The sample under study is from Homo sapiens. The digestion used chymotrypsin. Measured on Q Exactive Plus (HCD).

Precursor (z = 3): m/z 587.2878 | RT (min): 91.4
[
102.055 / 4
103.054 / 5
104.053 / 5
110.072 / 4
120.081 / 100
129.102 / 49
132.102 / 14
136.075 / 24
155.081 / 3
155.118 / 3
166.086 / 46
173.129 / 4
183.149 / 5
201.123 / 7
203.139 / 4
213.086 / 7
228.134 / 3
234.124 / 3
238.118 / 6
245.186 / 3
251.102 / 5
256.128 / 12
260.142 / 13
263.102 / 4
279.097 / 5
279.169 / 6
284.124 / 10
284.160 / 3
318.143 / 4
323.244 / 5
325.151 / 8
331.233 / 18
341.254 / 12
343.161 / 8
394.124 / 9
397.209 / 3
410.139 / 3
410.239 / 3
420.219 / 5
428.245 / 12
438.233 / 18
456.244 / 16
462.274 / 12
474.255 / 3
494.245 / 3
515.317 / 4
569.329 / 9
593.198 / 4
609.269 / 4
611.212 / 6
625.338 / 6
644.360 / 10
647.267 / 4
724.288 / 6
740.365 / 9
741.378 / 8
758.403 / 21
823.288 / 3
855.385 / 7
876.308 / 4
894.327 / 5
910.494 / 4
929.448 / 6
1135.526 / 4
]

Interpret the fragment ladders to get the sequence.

Taking the precursor at m/z 587.2878 with its charge of 3+, we get a neutral mass of 1758.842 Da.

y ladder from the C-terminus, baseline water + proton = 19.018:
y1 132.102: +113.084 = L/I
y2 203.139: +71.037 = A
y3 331.233: +128.094 = K
y4 462.274: +131.041 = M
y5 625.338: +163.064 = Y
y6 740.365: +115.027 = D
y7 855.385: +115.020 = D
Remainder from the last y ion to MH+: 904.46 = a gap, left open

The b ladder begins at 1.007 (a proton) and is read from the N-terminus:
b ion 341.254: +340.247 = a gap, left open
b ion 515.317: +174.063 = a gap consistent with S + S
b ion 644.360: +129.043 = E
b ion 758.403: +114.043 = N
b ion 1135.526: +377.123 = a gap, left open

The complement of y 855.385 lies 147.07 from b 758.403: F

So far the sequence reads (340.247 Da)(174.063 Da)ENFDDYMKAL, with masses in place of the unread parts. Each L may be isoleucine.

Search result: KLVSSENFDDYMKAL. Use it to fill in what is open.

KLV accounts for the 340.247 gap (calc. 340.247).
SS accounts for the 174.063 gap (calc. 174.064).
The whole peptide comes to 1758.850 Da, against 1758.842 measured.

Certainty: high, 99%
Assignments: immonium E at 102.055, immonium M at 104.053, immonium F at 120.081, y1 at 132.102, immonium Y at 136.075, y2 at 203.139, internal-DY-CO at 251.102, internal-MK at 260.142, internal-FD at 263.102, internal-DY at 279.097, b3-H2O at 323.244, y3 at 331.233, b3 at 341.254, internal-DDY at 394.124, internal-DYM at 410.139, y4 at 462.274, internal-YMKA at 494.245, b5 at 515.317, y5 at 625.338, b6 at 644.360, y6 at 740.365, b7-NH3 at 741.378, b7 at 758.403, y7 at 855.385, b10 at 1135.526